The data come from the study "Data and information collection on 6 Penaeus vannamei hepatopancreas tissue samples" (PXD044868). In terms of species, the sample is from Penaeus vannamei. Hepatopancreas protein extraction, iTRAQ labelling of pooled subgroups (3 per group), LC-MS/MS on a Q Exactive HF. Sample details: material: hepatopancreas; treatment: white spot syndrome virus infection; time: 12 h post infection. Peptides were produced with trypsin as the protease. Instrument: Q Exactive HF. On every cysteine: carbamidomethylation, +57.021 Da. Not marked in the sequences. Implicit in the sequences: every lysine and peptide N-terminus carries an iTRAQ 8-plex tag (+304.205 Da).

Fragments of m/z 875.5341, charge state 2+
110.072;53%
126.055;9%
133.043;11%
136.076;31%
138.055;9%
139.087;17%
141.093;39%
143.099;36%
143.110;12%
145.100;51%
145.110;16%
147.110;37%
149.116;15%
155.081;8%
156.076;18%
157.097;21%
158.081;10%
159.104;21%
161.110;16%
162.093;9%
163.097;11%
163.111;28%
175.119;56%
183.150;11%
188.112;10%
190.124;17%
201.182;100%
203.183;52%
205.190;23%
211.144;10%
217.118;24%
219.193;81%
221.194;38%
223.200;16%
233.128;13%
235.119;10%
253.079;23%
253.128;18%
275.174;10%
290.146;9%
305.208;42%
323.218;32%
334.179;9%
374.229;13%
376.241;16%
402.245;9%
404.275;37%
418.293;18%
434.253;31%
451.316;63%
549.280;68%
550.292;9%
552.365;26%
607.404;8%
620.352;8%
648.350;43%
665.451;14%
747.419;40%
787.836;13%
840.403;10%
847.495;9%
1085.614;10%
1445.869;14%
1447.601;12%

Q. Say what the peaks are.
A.
451.316  y1+ +K
552.365  y2+ +T
665.451  y3+ +I
434.253  b1+ +E
549.280  b2+ +D
648.350  b3+ +V
747.419  b4+ +V
1085.614  b7+ +QPI
620.352  a3+

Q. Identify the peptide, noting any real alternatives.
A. EDVVQPIITK
Chance of being right: 99%

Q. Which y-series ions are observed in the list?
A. y1, y2 and y3.

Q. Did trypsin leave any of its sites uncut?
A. No, none.